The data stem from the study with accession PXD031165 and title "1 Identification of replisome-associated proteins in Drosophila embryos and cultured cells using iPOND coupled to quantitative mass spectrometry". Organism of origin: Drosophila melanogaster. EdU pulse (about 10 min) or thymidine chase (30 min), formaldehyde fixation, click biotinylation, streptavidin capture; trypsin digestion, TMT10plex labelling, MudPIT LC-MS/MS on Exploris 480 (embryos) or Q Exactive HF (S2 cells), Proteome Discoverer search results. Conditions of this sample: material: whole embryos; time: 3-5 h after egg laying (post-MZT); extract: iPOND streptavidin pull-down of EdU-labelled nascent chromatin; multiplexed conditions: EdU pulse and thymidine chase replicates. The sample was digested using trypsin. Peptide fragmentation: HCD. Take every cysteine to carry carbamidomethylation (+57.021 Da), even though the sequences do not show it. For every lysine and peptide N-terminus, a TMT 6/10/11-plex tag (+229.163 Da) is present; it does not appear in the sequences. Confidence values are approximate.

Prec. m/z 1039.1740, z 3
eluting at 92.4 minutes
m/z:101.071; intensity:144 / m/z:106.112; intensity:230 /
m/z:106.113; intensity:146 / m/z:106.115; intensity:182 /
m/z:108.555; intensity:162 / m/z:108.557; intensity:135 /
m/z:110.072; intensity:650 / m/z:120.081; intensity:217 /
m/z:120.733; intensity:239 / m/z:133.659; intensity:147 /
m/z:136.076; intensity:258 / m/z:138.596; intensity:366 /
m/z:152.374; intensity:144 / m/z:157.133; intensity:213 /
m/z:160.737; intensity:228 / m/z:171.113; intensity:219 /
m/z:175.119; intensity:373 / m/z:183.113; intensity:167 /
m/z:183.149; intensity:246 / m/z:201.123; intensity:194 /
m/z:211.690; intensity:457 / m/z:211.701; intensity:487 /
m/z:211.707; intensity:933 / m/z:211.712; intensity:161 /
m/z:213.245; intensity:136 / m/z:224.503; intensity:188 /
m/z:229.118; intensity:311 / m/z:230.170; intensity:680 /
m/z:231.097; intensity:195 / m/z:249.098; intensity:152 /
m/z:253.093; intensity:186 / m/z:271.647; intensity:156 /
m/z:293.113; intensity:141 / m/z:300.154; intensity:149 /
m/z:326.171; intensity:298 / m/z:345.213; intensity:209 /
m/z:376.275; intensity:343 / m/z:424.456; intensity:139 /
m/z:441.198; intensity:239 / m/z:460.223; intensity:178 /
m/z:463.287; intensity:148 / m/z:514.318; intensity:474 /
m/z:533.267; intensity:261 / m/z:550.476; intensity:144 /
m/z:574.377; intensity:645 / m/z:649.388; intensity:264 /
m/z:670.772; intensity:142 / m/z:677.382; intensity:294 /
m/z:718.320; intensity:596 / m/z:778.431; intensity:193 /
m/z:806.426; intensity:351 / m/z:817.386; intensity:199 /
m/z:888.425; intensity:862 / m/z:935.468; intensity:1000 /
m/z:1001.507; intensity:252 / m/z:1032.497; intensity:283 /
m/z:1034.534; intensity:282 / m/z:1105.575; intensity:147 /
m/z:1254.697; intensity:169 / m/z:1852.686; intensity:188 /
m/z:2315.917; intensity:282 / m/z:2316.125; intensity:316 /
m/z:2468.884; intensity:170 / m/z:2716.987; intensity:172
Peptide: GLNYEEVALADNIAEHDLAAEDEQTR
Reliability: good, 90%
Mods: only the fixed ones | Bond coverage: 9 of 25 | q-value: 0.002 | From protein: Nuclear pore complex protein Nup153 (Nup153, Q9VXE6) | Protein positions: 136-161 | Species: Drosophila melanogaster | Precursor neutral mass: 3114.500 Da
Fragment assignments: 101.071 Imm-Q | 110.072 Imm-H | 136.076 Imm-Y | 175.119 y1 | 230.170 whole tag | 300.154 EVA internal | 514.318 b3 | 533.267 y4 | 649.388 a4 | 677.382 b4 | 778.431 a5 | 806.426 b5 | 935.468 b6 | 1032.497 y9 | 1034.534 b7 | 1105.575 b8